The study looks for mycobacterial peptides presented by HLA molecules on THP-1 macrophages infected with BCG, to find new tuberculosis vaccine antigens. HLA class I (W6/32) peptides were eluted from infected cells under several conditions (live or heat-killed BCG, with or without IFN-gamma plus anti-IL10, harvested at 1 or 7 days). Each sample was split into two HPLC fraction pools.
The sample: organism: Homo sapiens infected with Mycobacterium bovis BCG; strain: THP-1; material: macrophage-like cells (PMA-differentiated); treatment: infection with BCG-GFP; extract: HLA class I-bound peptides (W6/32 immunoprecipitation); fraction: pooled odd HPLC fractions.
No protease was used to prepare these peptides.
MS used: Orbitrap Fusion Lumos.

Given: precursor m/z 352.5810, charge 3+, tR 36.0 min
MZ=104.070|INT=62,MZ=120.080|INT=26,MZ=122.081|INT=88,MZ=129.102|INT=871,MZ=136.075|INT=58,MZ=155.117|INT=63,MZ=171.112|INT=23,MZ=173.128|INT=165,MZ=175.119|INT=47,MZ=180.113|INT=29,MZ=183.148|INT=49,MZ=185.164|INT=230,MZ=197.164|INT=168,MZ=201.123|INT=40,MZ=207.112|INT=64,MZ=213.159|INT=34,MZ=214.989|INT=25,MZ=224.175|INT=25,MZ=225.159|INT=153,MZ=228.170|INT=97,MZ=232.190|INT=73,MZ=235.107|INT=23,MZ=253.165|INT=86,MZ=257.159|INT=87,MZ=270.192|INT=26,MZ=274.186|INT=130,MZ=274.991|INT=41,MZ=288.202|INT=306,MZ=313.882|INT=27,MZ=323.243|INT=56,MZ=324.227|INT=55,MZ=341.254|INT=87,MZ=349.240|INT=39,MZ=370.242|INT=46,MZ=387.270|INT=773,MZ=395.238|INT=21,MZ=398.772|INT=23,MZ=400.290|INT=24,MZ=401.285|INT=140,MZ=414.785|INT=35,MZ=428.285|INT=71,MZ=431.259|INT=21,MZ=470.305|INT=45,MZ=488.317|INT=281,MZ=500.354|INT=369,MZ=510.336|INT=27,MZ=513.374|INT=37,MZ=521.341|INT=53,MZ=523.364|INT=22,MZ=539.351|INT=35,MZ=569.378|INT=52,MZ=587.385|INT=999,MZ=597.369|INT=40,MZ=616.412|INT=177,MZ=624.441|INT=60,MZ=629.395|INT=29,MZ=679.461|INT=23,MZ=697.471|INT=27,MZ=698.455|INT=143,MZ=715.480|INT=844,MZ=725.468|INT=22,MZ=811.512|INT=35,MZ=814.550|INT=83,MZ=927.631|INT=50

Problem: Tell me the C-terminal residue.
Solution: V (valine).

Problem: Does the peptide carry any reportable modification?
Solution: The answer is no.

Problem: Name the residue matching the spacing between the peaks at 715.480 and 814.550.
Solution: Observed 99.070, residue mass 99.068, matched to valine (V).

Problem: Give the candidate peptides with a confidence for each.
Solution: KLVKSIIRV
P(correct): 99%

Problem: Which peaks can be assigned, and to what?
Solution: y5 (587.385) | y6 (715.480) | y3 (387.270) | y4 (500.354) | int. LV-CO (185.164) | int. SI-CO (173.128) | b2-NH3 (225.159) | y6-NH3 (698.455) | y2 (274.186) | int. VK (228.170) | b3 (341.254) | y2-NH3 (257.159) | y7 (814.550) | int. LVKS (428.285) | b3-H2O (323.243) | b3-NH3 (324.227) | y5-H2O (569.378) | y8 (927.631) | y3-NH3 (370.242) | int. SIIR (470.305) | int. SI (201.123) | y6-H2O++ (349.240) | b5-NH3 (539.351) | int. LV (213.159) | y6-H2O (697.471) | int. IR (270.192) | b2-H2O (224.175) | y7-H2O++ (398.772)